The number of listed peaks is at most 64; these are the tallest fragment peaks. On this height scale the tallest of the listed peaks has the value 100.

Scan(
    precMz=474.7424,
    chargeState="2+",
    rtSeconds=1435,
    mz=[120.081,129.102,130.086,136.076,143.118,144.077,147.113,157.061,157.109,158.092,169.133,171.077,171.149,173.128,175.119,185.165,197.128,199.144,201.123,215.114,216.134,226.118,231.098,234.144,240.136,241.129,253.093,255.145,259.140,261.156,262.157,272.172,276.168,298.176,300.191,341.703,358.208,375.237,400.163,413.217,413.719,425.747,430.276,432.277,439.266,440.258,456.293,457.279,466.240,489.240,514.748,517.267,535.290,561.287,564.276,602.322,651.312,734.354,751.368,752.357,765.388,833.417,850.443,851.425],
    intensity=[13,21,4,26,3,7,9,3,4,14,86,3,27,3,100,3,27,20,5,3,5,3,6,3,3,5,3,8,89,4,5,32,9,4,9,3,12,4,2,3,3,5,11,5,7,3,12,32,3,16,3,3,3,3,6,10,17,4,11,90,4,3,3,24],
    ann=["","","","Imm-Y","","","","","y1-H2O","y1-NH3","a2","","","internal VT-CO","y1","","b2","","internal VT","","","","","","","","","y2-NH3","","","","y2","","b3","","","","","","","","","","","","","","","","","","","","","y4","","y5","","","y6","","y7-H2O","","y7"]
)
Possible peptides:
* PVTSYEPR (prob. 99%)
Modified residues: none
Elemental formula: C42H65N11O14
Error: -1.1 ppm
Matched intensity: 52%
Backbone bonds with an ion: 6 of 7
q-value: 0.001
From protein: Complement C3 (LOC127354389, A0A8C4HN87)
Protein's organism: Dicentrarchus labrax
Residues whose order the peaks leave open: Y5-E6

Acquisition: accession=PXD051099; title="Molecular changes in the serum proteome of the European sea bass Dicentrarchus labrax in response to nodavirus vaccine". The material is from Dicentrarchus labrax. Sample conditions: material: blood serum. The enzyme used for digestion was trypsin. Instrument used: Orbitrap Exploris 480.